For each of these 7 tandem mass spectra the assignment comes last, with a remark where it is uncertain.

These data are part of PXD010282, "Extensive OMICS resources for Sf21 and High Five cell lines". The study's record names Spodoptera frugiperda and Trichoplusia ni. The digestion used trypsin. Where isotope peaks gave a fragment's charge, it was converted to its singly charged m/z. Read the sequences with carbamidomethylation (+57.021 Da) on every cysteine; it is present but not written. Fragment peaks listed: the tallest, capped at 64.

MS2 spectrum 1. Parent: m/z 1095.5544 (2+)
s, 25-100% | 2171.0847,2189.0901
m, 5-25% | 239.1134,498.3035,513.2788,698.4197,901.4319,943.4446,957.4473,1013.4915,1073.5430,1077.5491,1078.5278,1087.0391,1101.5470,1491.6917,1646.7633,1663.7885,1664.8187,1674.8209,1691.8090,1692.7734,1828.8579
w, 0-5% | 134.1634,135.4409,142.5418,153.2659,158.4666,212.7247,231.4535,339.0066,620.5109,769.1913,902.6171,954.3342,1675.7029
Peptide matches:
  QRLDQEMTVFQDSLHTLK picked at isotope +1 - fairly confident, 90%
Modifications: none
Calculated monoisotopic mass: 2188.0947 Da
Intensity explained: 25%
Cleavages seen: 5 of 17
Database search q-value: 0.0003
Fragment assignments: 498.3035 (y4); 513.2788 (b4); 698.4197 (y6); 1013.4915 (b17-NH3++); 1073.5430 (a9); 1101.5470 (b9); 1491.6917 (b12); 1691.8090 (b14); 1828.8579 (b15)

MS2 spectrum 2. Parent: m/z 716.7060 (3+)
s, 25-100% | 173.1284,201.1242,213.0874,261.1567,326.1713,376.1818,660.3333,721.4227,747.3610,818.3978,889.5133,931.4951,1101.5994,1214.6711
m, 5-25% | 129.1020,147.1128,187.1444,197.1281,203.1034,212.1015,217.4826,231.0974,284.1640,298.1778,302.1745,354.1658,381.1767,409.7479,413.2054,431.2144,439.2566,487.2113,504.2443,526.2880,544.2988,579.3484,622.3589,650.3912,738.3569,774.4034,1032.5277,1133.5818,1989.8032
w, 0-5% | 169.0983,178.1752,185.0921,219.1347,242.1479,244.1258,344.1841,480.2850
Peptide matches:
  SLTELETLQTTIASGVQN[Deamidated]NK - fairly confident, 95%
Modifications: deamidation on N18
Calculated monoisotopic mass: 2147.0958 Da
Intensity explained: 57%
Cleavages seen: 15 of 19
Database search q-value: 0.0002
Fragment assignments: 129.1020 (y1-H2O); 147.1128 (y1); 173.1284 (a2); 185.0921 (int. TT-H2O); 201.1242 (b2); 203.1034 (int. TT); 213.0874 (int. TE-H2O); 231.0974 (int. TE); 244.1258 (y2-NH3); 261.1567 (y2); 284.1640 (b3-H2O); 302.1745 (b3); 326.1713 (int. LTE-H2O); 344.1841 (int. LTE); 376.1818 (y3); 413.2054 (b4-H2O); 431.2144 (b4); 487.2113 (y4-NH3); 504.2443 (y4); 526.2880 (b5-H2O); 544.2988 (b5); 660.3333 (y6); 747.3610 (y7); 774.4034 (b7); 818.3978 (y8); 931.4951 (y9); 1032.5277 (y10); 1133.5818 (y11)

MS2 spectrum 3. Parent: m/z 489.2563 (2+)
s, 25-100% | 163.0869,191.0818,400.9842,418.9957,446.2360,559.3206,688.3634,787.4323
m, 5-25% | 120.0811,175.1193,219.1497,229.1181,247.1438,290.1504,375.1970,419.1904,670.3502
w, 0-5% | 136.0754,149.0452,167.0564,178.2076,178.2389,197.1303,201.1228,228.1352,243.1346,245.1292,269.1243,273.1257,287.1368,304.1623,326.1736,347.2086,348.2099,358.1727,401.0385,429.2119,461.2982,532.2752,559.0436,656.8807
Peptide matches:
  [Carbamyl]-FVELAAER - fairly confident, 90%
Modifications: carbamylation on the N-terminus
Calculated monoisotopic mass: 976.4978 Da
Intensity explained: 80%
Cleavages seen: 7 of 7
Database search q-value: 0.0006
Fragment assignments: 120.0811 (imm F); 163.0869 (a1); 175.1193 (y1); 191.0818 (b1); 201.1228 (int. VE-CO); 229.1181 (int. VE); 243.1346 (int. EL); 287.1368 (y2-NH3); 290.1504 (b2); 304.1623 (y2); 358.1727 (y3-NH3); 375.1970 (y3); 419.1904 (b3); 429.2119 (y4-NH3); 446.2360 (y4); 532.2752 (b4); 559.3206 (y5); 670.3502 (y6-H2O); 688.3634 (y6); 787.4323 (y7)

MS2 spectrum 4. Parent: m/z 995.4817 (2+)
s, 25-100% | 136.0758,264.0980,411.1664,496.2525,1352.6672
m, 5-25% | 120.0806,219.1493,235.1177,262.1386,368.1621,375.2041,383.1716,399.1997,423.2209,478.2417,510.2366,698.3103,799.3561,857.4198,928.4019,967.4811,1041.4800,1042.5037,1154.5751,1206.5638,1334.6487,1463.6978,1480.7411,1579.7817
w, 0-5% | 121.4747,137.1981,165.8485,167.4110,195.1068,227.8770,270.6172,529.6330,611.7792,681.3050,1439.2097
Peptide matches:
  [Carbamyl]-GYFVQPTIIETSDPHDK - fairly confident, 90%
Modifications: carbamylation on the N-terminus
Calculated monoisotopic mass: 1988.9480 Da
Intensity explained: 87%
Cleavages seen: 12 of 16
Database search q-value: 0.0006
Fragment assignments: 120.0806 (imm F); 136.0758 (imm Y); 235.1177 (int. PH); 262.1386 (y2); 264.0980 (b2); 375.2041 (int. FVQ); 383.1716 (a3); 399.1997 (y3); 411.1664 (b3); 478.2417 (y4-H2O); 496.2525 (y4); 510.2366 (b4); 698.3103 (y6); 799.3561 (y7); 928.4019 (y8); 1041.4800 (y9); 1154.5751 (y10); 1334.6487 (y12-H2O); 1352.6672 (y12); 1463.6978 (y13-NH3); 1480.7411 (y13); 1579.7817 (y14)

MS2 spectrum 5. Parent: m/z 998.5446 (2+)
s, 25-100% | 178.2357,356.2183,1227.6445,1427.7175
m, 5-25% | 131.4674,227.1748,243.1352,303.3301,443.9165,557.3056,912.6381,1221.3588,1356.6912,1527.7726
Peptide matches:
  ILELVAEGGEDAIKPSPTR picked at isotope +1 - fairly confident, 90%
Modifications: none
Calculated monoisotopic mass: 1994.0684 Da
Intensity explained: 77%
Cleavages seen: 6 of 18
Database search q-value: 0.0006
Fragment assignments: 227.1748 (b2); 243.1352 (int. LE); 356.2183 (b3); 557.3056 (y5); 1227.6445 (y12); 1356.6912 (y13); 1427.7175 (y14)

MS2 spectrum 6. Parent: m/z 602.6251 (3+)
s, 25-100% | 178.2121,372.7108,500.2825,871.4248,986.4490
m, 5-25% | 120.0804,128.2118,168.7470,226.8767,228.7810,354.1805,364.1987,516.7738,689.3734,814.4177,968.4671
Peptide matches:
  RKFEQMN[Deamidated]GNAEPQQK - leaning, 80%
Fragment assignments: 120.0804 (imm F); 500.2825 (y4); 689.3734 (b5); 871.4248 (y8); 986.4490 (y9)

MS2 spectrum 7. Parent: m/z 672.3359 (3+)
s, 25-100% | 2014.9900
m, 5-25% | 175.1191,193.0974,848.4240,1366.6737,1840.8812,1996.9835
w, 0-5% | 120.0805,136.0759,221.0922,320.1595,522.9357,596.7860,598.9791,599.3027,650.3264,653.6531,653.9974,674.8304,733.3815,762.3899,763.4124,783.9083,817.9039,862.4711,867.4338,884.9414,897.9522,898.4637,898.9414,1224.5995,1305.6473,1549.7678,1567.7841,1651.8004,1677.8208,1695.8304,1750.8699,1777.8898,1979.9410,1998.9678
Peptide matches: no reliable match